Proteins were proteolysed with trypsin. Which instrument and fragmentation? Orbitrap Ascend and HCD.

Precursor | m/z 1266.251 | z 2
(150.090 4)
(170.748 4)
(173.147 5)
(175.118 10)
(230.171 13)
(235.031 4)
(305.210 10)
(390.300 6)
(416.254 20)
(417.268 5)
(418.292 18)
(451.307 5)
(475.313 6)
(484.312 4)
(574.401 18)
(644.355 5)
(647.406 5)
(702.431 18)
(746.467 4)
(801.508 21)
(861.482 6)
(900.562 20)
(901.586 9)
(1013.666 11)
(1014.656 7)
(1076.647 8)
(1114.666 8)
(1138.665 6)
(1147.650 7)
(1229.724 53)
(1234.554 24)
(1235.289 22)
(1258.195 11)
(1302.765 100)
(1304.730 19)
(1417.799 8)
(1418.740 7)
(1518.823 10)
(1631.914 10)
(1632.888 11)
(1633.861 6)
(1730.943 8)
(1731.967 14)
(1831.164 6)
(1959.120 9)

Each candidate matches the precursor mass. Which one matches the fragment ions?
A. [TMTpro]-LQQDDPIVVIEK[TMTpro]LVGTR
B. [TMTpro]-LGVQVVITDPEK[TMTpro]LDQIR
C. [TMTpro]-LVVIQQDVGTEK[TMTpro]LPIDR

Answer: B

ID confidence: very high, 99%
Annotation:
ion	m/z
y(1)	175.118
whole tag	305.210
a(1)	390.300
y(3)	416.254
b(1)	418.292
b(2)	475.313
y(5)	644.355
b(4)	702.431
b(5)	801.508
b(6)	900.562
b(7)	1013.666
y(6)	1076.647
b(9)	1229.724
y(8)	1302.765
y(9)	1417.799
y(10)	1518.823
y(11)	1631.914